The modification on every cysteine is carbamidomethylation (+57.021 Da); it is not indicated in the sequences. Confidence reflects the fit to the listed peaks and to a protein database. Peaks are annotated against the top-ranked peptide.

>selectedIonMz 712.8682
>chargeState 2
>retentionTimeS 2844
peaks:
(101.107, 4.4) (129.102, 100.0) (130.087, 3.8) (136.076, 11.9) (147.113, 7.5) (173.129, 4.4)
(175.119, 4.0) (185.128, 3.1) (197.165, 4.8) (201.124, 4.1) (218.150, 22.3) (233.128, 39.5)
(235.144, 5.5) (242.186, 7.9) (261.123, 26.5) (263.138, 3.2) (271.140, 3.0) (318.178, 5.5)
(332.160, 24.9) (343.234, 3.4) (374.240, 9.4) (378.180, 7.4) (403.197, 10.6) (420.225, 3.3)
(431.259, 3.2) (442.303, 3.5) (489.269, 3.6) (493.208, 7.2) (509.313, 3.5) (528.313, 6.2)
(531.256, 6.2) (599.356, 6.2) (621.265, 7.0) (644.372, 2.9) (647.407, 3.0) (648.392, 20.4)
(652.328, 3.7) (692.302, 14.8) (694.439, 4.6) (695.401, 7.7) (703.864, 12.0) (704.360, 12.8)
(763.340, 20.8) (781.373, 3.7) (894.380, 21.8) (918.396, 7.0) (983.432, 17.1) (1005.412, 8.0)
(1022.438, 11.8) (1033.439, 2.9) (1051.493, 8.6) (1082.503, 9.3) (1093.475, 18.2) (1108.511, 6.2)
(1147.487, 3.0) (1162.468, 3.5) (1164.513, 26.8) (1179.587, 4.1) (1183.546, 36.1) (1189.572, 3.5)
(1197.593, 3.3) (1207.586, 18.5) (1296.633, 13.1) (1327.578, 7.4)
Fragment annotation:
218.150: y2
374.240: y4
489.269: y5
652.328: y6
781.373: y7
983.432: y9
1082.503: y10
1183.546: y11
1296.633: y12
242.186: b2
343.234: b3
442.303: b4
1051.493: b9
1108.511: b10
1207.586: b11
201.124: y2-NH3
1189.572: b11-H2O
101.107: a1
1179.587: a11
703.864: precursor-H2O++
704.360: precursor-NH3++
136.076: immonium Y
Proposed peptide: KLTVSDEYN(+0.98)GVKA - 0.99
Elemental formula: C62H101N15O23
Calculated mass: 1423.7195 Da
Source protein: Large ribosomal subunit protein bL34 (rpmH, A0A139KUG8)
Residues: 41-53
Observed mass: 1423.722 Da

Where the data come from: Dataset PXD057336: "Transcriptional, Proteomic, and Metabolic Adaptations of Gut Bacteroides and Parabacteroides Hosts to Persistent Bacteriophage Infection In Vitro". Proteins were cut into peptides with trypsin. Fragmentation: HCD; instrument: Orbitrap Exploris 480.